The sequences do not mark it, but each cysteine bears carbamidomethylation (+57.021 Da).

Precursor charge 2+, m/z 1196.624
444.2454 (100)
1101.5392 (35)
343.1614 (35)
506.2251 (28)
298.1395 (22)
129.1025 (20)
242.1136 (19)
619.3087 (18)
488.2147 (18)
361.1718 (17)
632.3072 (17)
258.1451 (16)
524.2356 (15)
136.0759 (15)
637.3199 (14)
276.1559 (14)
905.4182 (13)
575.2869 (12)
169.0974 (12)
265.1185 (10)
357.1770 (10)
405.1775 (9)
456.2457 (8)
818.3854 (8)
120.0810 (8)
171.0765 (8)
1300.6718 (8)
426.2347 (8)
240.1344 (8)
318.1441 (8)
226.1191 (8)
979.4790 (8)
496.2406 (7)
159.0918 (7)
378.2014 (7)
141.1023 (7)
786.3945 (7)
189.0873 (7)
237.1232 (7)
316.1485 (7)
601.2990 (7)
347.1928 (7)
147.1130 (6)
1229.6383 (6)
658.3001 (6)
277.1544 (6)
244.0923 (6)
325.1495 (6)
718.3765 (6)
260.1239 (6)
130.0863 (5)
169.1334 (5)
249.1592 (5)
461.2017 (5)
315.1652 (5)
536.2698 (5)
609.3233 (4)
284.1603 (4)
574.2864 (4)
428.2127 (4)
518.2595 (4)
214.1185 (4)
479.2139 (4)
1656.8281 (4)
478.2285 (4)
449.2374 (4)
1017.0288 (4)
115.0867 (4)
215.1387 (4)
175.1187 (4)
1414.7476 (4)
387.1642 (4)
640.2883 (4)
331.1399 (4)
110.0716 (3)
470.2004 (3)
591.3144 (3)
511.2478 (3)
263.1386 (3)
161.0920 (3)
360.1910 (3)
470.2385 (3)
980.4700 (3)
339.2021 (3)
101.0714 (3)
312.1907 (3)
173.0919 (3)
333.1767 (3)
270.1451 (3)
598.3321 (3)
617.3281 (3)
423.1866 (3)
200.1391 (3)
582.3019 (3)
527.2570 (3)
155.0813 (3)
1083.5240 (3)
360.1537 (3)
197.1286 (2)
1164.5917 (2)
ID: TSATYIVNELAKPVSWGMPAEK (0.90)
Molecular formula: C108H170N26O33S
Calculated monoisotopic mass: 2391.2144 Da
Intensity explained: 78%
Precursor neutral mass: 2391.233 Da
Order taken from the database: T1-S2, N8-E9, P13-V14
Explained peaks: 444.2454 y4+; 1101.5392 y10+; 343.1614 b4-H2O+; 506.2251 b5-H2O+; 298.1395 internal PAE; 129.1025 y1-H2O+; 242.1136 b3-H2O+; 619.3087 b6-H2O+; 361.1718 b4+; 632.3072 y6+; 258.1451 y2-H2O+; 524.2356 b5+; 136.0759 immonium Y; 637.3199 b6+; 276.1559 y2+; 905.4182 y8+; 575.2869 y5+; 169.0974 internal PA; 265.1185 internal TY; 357.1770 internal NEL; 456.2457 internal IVNE; 818.3854 y7+; 171.0765 b2-H2O+; 1300.6718 y12+; 426.2347 y4-H2O+; 979.4790 b9+; 496.2406 a5+; 159.0918 immonium W; 378.2014 internal TYI; 141.1023 internal PA-CO; 189.0873 b2+; 237.1232 internal TY-CO; 347.1928 y3+; 147.1130 y1+; 1229.6383 y11+; 658.3001 internal PVSWGM; 277.1544 internal YI; 244.0923 internal NE; 718.3765 b7-H2O+; 260.1239 b3+; 130.0863 y1-NH3+; 169.1334 internal PV-CO; 249.1592 internal YI-CO; 609.3233 a6+; 284.1603 internal PVS; 428.2127 internal NELA; 214.1185 internal VN; 1656.8281 y15+; 449.2374 internal ATYI; 331.1399 internal SWG; 161.0920 a2+; 360.1910 internal TYI-H2O; 470.2385 internal PVSW; 173.0919 internal AT; 333.1767 a4+; 423.1866 internal SATY; 200.1391 internal AK; 155.0813 internal AT-H2O; 1083.5240 y10-H2O+; 197.1286 internal PV

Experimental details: The biological source of the sample is Macrostomum lignano. Sample conditions: strain: DV1. Protease used: trypsin. Acquisition details: instrument Q Exactive, fragmentation HCD.